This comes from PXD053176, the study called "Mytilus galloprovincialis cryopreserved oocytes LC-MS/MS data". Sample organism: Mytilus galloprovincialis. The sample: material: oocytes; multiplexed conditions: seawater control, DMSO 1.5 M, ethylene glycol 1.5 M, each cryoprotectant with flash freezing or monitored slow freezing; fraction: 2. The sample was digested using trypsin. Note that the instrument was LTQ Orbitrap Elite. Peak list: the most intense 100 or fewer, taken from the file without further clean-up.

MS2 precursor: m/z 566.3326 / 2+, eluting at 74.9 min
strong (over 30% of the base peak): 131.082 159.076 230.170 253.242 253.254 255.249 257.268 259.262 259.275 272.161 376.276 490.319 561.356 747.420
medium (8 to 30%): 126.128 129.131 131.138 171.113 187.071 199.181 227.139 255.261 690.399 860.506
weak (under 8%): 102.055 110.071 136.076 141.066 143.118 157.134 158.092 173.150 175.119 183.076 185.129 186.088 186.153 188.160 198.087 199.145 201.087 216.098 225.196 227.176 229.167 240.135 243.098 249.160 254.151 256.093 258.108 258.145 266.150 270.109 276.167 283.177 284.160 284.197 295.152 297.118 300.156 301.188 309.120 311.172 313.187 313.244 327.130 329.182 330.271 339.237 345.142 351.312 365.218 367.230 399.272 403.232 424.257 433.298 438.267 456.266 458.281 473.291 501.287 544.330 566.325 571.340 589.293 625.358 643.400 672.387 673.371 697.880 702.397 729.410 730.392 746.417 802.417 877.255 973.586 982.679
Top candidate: SALLGEANK[TMT6plex] - 99%
Modified residues: a TMT 6/10/11-plex tag on K9 | Elemental formula: C46[13C]4H87N12[15N]O16 | Calculated monoisotopic mass: 1130.6498 Da | Precursor mass error: +0.7 ppm | Share of listed intensity explained: 57% | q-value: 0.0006 | Protein: Long-chain-acyl-CoA dehydrogenase (MGAL_10B011038, A0A8B6FHR5) | Order taken from the database: S1-A2
Peak identities: 376.276 y1+ +K[TMT6plex], 490.319 y2+ +N, 561.356 y3+ +A, 690.399 y4+ +E, 747.420 y5+ +G, 860.506 y6+ +L, 973.586 y7+ +L, 159.076 b2+ +SA, 272.161 b3+ +L, 473.291 y2-NH3+, 544.330 y3-NH3+, 672.387 y4-H2O+, 673.371 y4-NH3+, 729.410 y5-H2O+, 730.392 y5-NH3+, 141.066 b2-H2O+, 254.151 b3-H2O+, 367.230 b4-H2O+, 424.257 b5-H2O+, 143.118 int(LG-CO), 157.134 int(AL-CO), 158.092 int(AN-CO), 171.113 int(LG), 183.076 int(EA-H2O), 185.129 int(AL), 186.088 int(AN), 187.071 int(GE), 199.181 int(LL-CO), 201.087 int(EA), 227.176 int(LL), 258.108 int(GEA), 284.197 int(LLG), 300.156 int(LGE), 102.055 E immonium, 230.170 tag ion, 126.128 reporter ion, 129.131 reporter ion, 131.138 reporter ion